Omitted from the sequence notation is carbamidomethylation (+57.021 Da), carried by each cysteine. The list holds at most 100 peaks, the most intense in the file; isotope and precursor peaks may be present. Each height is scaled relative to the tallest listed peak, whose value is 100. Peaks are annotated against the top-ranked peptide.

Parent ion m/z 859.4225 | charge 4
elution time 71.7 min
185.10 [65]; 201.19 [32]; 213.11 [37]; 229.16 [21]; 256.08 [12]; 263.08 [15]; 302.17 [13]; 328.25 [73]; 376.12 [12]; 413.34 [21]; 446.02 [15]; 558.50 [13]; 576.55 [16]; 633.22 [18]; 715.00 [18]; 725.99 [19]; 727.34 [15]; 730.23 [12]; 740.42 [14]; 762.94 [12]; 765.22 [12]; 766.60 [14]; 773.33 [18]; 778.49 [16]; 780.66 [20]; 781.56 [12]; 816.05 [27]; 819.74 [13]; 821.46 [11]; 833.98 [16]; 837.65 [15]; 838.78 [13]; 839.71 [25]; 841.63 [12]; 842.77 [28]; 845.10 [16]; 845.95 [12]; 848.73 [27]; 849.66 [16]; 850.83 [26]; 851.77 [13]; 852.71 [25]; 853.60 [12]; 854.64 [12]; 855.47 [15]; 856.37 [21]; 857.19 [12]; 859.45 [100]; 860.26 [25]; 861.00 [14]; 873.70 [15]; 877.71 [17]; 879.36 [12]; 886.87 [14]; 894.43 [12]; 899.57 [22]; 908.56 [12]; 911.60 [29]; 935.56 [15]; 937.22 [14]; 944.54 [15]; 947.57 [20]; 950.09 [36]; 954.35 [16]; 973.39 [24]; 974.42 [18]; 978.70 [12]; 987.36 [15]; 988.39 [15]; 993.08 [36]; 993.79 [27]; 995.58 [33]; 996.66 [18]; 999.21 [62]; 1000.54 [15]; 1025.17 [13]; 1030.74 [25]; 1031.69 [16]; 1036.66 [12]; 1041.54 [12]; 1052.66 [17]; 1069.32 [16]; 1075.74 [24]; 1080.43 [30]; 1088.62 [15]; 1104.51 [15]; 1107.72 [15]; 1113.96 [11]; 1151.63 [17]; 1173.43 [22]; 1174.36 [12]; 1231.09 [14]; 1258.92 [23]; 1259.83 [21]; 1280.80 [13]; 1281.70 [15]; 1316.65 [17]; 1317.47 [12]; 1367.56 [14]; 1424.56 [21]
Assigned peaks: 633.22 [y6], 780.66 [y7 +F], 908.56 [y8 +Q], 995.58 [y9 +S], 1151.63 [y11 +GV], 576.55 [y11^2+], 1280.80 [y12 +E], 899.57 [y16^2+], 973.39 [y17^2+ +F], 1030.74 [y18^2+ +D], 1080.43 [y19^2+ +V], 1173.43 [y21^2+ +GE], 1258.92 [y23^2+ +GN], 839.71 [y23^3+], 911.60 [y25^3+ +TD], 1424.56 [y26^2+ +D], 950.09 [y26^3+], 999.21 [y27^3+ +F], 213.11 [b2 +VI], 328.25 [b3 +D], 819.74 [b15^2+], 302.17 [y3-17], 185.10 [a2], 781.56 [y7 M+1], 996.66 [y9 M+1]
Candidate: VIDIFDTDGNGEVDFKEFIEGVSQFSVKGDK [secure]
Elemental formula: C154H232N36O53
Calculated monoisotopic mass: 3433.6565 Da
Precursor error: +1.3 ppm
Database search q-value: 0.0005

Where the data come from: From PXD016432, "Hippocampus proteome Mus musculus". This sample is of Mus musculus origin. For digestion, trypsin was used. Instrument: Orbitrap Fusion ETD; fragmentation: HCD. Fragments were measured at unit resolution, so match them within 0.5 m/z.